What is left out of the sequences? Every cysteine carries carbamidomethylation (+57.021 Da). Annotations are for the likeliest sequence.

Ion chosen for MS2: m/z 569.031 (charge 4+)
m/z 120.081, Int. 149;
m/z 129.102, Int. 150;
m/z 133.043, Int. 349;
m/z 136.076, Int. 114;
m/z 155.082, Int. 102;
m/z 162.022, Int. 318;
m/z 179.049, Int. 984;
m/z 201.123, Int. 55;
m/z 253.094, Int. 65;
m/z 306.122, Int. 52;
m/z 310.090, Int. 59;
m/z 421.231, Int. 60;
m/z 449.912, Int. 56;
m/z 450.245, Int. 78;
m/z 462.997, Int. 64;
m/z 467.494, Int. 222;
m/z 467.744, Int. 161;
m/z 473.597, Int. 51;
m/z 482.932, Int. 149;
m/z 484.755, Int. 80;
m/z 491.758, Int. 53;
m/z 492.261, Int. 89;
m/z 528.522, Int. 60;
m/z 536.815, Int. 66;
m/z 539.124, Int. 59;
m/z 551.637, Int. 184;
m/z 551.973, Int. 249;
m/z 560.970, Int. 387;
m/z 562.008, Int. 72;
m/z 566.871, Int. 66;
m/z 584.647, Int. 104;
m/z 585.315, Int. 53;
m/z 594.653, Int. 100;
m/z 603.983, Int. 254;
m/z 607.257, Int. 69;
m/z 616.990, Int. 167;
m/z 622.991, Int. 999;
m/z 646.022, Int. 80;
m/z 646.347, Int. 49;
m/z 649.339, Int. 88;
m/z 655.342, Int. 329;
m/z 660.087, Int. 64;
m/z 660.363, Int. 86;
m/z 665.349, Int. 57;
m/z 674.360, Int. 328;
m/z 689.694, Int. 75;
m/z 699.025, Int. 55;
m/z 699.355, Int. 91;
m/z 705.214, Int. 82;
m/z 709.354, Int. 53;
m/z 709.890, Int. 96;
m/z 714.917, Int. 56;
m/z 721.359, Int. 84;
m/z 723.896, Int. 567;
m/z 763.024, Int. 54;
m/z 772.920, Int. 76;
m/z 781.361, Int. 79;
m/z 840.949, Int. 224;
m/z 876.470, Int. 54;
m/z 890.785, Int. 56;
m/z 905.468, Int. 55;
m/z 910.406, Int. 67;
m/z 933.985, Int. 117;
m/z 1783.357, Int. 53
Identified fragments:
179.049  y1 +C
310.090  y2 +M
253.094  b2 +DH
674.360  b11(2+)
449.912  b11(3+)
723.896  b12(2+) +V
482.932  b12(3+)
840.949  b14(2+) +PH
560.970  b14(3+)
905.468  b15(2+) +E
603.983  b15(3+)
933.985  b16(2+) +G
622.991  b16(3+)
655.342  b17(3+) +P
699.025  b18(3+) +M
665.349  b11-H2O(2+)
155.082  internal-GP
133.043  imm(C(cam))
450.245  b11(3+) isotope
699.355  b18(3+) isotope
Ranking:
1. DHIRALDRLQEVPHEGPMC 0.90
Modified residues: only the fixed ones
Bond coverage: 8 of 18
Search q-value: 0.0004
Protein match: Serine/threonine-protein phosphatase (LOC113499516, A0A7E5W6G5)
Taxon: Trichoplusia ni
Observed mass: 2272.095 Da

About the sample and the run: The sample derives from Trichoplusia ni. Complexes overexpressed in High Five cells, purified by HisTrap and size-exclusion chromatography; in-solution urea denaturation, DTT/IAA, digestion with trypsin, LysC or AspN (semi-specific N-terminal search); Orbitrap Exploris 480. Recorded for this sample: strain: High Five cells; material: purified recombinant human UBR4/KCMF1/CALM1 complex with copurified insect proteins; extract: HisTrap affinity and size-exclusion purification. Digestion of the proteins employed Asp-N. Instrument used: Orbitrap Exploris 480. Fragmentation used: HCD.